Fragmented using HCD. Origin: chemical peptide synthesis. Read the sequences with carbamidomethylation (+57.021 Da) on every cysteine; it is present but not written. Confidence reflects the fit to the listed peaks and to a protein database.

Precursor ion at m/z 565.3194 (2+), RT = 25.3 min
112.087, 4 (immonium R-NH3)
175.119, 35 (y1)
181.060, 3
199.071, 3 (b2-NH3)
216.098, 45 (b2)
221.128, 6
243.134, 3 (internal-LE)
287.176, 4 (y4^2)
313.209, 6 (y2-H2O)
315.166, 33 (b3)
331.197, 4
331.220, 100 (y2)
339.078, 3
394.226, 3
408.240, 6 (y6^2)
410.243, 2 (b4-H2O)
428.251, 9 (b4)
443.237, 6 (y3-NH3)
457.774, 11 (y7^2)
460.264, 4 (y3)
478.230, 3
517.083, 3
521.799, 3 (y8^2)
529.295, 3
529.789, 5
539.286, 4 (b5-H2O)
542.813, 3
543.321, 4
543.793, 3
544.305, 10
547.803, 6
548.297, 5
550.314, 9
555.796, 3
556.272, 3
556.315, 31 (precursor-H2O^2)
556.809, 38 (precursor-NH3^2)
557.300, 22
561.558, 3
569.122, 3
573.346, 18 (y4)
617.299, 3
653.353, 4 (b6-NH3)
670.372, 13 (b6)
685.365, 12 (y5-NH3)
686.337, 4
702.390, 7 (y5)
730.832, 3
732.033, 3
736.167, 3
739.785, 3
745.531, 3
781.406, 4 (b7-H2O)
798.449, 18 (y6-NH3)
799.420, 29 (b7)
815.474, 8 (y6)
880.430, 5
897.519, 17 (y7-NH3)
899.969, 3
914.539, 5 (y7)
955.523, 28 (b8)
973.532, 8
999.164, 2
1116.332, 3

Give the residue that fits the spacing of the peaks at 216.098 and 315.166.
The spacing of 99.068 matches valine (V), whose residue mass is 99.068.

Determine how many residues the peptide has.
9 amino acid residues.

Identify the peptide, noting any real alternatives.
SQVLELERR (prob. 99%)

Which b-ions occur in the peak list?
b2, b3, b4, b6, b7 and b8.

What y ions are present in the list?
y1, y2, y3, y4, y5, y6, y7 and y8.

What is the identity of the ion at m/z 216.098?
It is b2 at m/z 216.098: the first 2 residues (SQ), charge 1+.